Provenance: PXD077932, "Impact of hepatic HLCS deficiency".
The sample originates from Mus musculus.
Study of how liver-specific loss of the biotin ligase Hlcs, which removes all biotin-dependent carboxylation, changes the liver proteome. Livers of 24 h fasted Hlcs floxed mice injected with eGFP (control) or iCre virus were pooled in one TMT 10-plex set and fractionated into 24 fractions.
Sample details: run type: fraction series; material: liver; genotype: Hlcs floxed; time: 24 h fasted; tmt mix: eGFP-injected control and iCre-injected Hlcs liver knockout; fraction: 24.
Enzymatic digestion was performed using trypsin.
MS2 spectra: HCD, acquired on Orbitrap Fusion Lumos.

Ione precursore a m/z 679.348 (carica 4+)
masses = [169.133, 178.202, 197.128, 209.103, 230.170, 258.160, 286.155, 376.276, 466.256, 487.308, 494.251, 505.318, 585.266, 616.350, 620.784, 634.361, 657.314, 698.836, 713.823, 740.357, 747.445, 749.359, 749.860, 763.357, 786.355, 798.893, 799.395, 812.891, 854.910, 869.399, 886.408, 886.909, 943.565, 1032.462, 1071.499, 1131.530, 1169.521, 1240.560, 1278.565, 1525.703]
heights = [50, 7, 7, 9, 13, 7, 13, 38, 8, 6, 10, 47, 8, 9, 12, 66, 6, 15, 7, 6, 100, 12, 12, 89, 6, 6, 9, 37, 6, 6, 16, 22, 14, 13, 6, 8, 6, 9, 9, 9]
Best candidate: VWAHYEERPVEEVM[Oxidation]PVLEEK[TMT6plex]
Match confidence: almost certain, 99%
Close rivals: nothing close
Chemical formula: C120[13C]4H189N28[15N]O37S
Calculated monoisotopic mass: 2713.3624 Da
Intensity explained: 81%
Species: Mus musculus
Precursor neutral mass: 2713.363 Da
Residues the ladder does not order: V1-W2, A3-H4, E7-R8, P9-E11, P15-V16
Identified fragments:
mz,ion
747.445,y4
763.357,b12^2+
634.361,y3
169.133,internal PV-28
505.318,y2
376.276,y1
812.891,b13^2+
886.909,b14^2+ M+1
886.408,b14^2+
698.836,b11^2+
943.565,y6
230.170,intact tag
286.155,b2
494.251,b4
616.350,y3-18
209.103,internal AH
1525.703,b12
466.256,a4
258.160,a2
197.128,internal PV
487.308,y2-18
657.314,b5
786.355,b6
1071.499,b8